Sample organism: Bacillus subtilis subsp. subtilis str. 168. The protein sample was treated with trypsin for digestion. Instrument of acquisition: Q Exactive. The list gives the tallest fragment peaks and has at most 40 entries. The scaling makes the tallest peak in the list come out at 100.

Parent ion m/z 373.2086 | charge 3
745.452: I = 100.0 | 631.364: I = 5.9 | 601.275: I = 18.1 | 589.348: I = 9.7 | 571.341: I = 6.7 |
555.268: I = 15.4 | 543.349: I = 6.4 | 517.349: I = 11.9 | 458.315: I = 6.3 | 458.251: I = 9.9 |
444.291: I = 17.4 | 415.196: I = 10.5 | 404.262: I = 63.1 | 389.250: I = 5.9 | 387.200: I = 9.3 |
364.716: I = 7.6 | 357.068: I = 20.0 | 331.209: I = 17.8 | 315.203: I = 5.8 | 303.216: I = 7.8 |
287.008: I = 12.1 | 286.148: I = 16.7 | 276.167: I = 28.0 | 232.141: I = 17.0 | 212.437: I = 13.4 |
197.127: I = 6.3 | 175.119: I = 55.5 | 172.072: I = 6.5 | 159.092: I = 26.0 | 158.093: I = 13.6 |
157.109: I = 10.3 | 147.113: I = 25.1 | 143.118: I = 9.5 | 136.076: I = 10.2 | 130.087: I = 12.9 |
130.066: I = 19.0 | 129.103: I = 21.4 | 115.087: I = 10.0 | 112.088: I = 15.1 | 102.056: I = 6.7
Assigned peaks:
* 147.113 = y1+
* 303.216 = y2+
* 404.262 = y3+
* 517.349 = y4+
* 286.148 = b2+
* 415.196 = b3+
* 601.275 = b4+
* 129.103 = y1-H2O+
* 130.087 = y1-NH3+
* 102.056 = a1+
* 387.200 = a3+
* 112.088 = imm(R-NH3)
* 159.092 = imm(W)
Peptide call: EREWLTRK (near certain, 99%)
Formula: C49H80N16O14; Calculated mass: 1116.6040 Da; Error: -0.0 ppm; Matched intensity: 35%; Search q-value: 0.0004; Organism: Bacillus subtilis